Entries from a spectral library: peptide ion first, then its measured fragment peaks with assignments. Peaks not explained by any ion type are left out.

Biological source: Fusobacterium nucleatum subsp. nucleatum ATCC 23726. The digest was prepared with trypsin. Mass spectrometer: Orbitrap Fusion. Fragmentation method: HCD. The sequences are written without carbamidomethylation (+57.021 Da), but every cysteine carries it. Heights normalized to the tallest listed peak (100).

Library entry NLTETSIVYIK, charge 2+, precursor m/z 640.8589
• 129.103 → 15 [y1-H2O],
• 130.087 → 6 [y1-NH3],
• 136.076 → 12 [imm. Y],
• 147.113 → 17 [y1],
• 200.140 → 100 [a2],
• 203.103 → 5 [internal TE-CO],
• 211.109 → 4 [b2-NH3],
• 228.135 → 22 [b2],
• 231.098 → 7 [internal TE],
• 260.198 → 11 [y2],
• 263.141 → 4 [internal VY],
• 284.162 → 5 [internal TSI-H2O],
• 300.193 → 3 [internal SIV],
• 302.174 → 5 [internal TSI],
• 311.169 → 8 [b3-H2O],
• 329.185 → 7 [b3],
• 423.263 → 22 [y3],
• 431.216 → 4 [internal ETSI],
• 522.332 → 16 [y4],
• 635.409 → 4 [y5],
• 722.446 → 9 [y6],
• 823.491 → 17 [y7],
• 934.516 → 3 [y8-H2O],
• 952.542 → 12 [y8],
• 1053.580 → 29 [y9]
Assignment confidence: 99%

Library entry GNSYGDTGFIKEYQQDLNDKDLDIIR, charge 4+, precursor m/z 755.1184
• 172.073 → 100 [b2],
• 175.119 → 46 [y1],
• 241.095 → 53 [b3-H2O],
• 242.081 → 33 [b3-NH3],
• 259.105 → 42 [b3],
• 318.183 → 60 [internal GFI],
• 401.290 → 82 [y3],
• 516.317 → 30 [y4],
• 551.301 → 31 [y9++],
• 562.256 → 76 [b11-NH3++],
• 607.843 → 50 [y10++],
• 629.396 → 66 [y5],
• 744.429 → 86 [y6],
• 808.749 → 47 [y20+++],
• 847.090 → 32 [y21+++],
• 866.099 → 93 [y22+++],
• 872.517 → 58 [y7],
• 874.951 → 39 [y14++],
• 920.443 → 34 [y23+++],
• 939.474 → 54 [y15++],
• 987.547 → 52 [y8],
• 1003.512 → 92 [y16++],
• 1060.046 → 38 [y17++],
• 1101.592 → 75 [y9],
• 1214.660 → 39 [y10],
• 1329.701 → 35 [y11]
Assignment confidence: 99%

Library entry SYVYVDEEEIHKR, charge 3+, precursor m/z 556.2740
• 175.119 → 11 [y1],
• 187.107 → 1 [internal VD-CO],
• 215.103 → 3 [internal VD],
• 217.083 → 1 [internal DE-CO],
• 223.108 → 100 [a2],
• 235.145 → 47 [internal YV-CO],
• 245.078 → 4 [internal DE],
• 251.104 → 33 [b2],
• 259.092 → 2 [internal EE],
• 263.140 → 20 [internal YV],
• 266.161 → 3 [internal HK],
• 303.216 → 7 [y2],
• 344.147 → 2 [internal VDE],
• 350.174 → 4 [b3],
• 374.123 → 3 [internal DEE],
• 378.170 → 5 [internal YVD],
• 397.222 → 1 [y6-H2O++],
• 406.226 → 2 [y6++],
• 423.250 → 1 [y3-NH3],
• 440.277 → 13 [y3],
• 461.746 → 5 [y7-H2O++],
• 470.749 → 6 [y7++],
• 503.170 → 2 [internal DEEE],
• 507.212 → 2 [internal YVDE],
• 519.261 → 2 [y8-H2O++],
• 528.264 → 15 [y8++],
• 553.362 → 10 [y4],
• 568.791 → 2 [y9-H2O++],
• 577.799 → 17 [y9++],
• 650.332 → 1 [y10-H2O++],
• 650.824 → 1 [y10-NH3++],
• 659.331 → 15 [y10++],
• 682.405 → 12 [y5],
• 708.864 → 6 [y11++],
• 793.440 → 1 [y6-H2O],
• 811.449 → 14 [y6],
• 922.487 → 3 [y7-H2O],
• 940.495 → 14 [y7],
• 1055.523 → 45 [y8],
• 1137.562 → 1 [y9-NH3],
• 1154.590 → 17 [y9],
• 1317.653 → 2 [y10]
Assignment confidence: 99%

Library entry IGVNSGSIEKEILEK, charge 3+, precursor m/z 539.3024
• 143.118 → 16 [a2],
• 147.113 → 66 [y1],
• 157.097 → 32 [internal GV],
• 171.113 → 52 [b2],
• 174.086 → 11 [internal NS-CO],
• 186.124 → 9 [internal VN-CO],
• 202.083 → 22 [internal NS],
• 214.121 → 15 [internal VN],
• 243.136 → 16 [internal IE],
• 258.145 → 37 [y2-H2O],
• 271.141 → 19 [internal GVN],
• 276.157 → 47 [y2],
• 389.243 → 39 [y3],
• 502.321 → 23 [y4],
• 544.818 → 16 [y9++],
• 573.334 → 16 [y10++],
• 607.841 → 12 [y11-H2O++],
• 613.356 → 20 [y5-H2O],
• 616.846 → 69 [y11++],
• 631.367 → 22 [y5],
• 664.854 → 16 [y12-H2O++],
• 665.355 → 38 [y12-NH3++],
• 673.862 → 88 [y12++],
• 723.391 → 25 [y13++],
• 743.393 → 24 [y14-NH3++],
• 751.911 → 100 [y14++],
• 759.456 → 28 [y6],
• 870.497 → 14 [y7-H2O],
• 888.510 → 48 [y7],
• 1088.638 → 25 [y9],
• 1145.650 → 33 [y10],
• 1232.663 → 27 [y11],
• 1346.694 → 14 [y12]
Assignment confidence: 99%

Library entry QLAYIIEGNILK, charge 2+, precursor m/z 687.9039
• 129.102 → 16 [y1-H2O],
• 130.086 → 9 [y1-NH3],
• 136.076 → 100 [imm. Y],
• 147.113 → 20 [y1],
• 207.113 → 10 [internal AY-CO],
• 214.156 → 79 [a2],
• 224.140 → 27 [b2-H2O],
• 225.126 → 13 [b2-NH3],
• 235.109 → 11 [internal AY],
• 242.151 → 45 [b2],
• 249.161 → 12 [internal YI-CO],
• 260.198 → 22 [y2],
• 277.156 → 7 [internal YI],
• 285.157 → 13 [internal GNI],
• 295.178 → 23 [b3-H2O],
• 296.164 → 26 [b3-NH3],
• 301.117 → 13 [internal EGN],
• 313.189 → 46 [b3],
• 348.194 → 15 [internal LAY],
• 373.283 → 9 [y3],
• 414.202 → 30 [internal IEGN],
• 458.242 → 17 [b4-H2O],
• 459.229 → 24 [b4-NH3],
• 461.276 → 7 [internal LAYI],
• 487.323 → 7 [y4],
• 544.344 → 40 [y5],
• 571.323 → 13 [b5-H2O],
• 673.388 → 46 [y6],
• 678.903 → 11 [prec-H2O++],
• 679.401 → 13 [prec-NH3++],
• 684.404 → 7 [b6-H2O],
• 786.474 → 77 [y7],
• 813.441 → 7 [b7-H2O],
• 899.559 → 49 [y8],
• 984.519 → 22 [b9-H2O],
• 1062.622 → 30 [y9],
• 1097.595 → 7 [b10-H2O],
• 1133.659 → 40 [y10]
Assignment confidence: 99%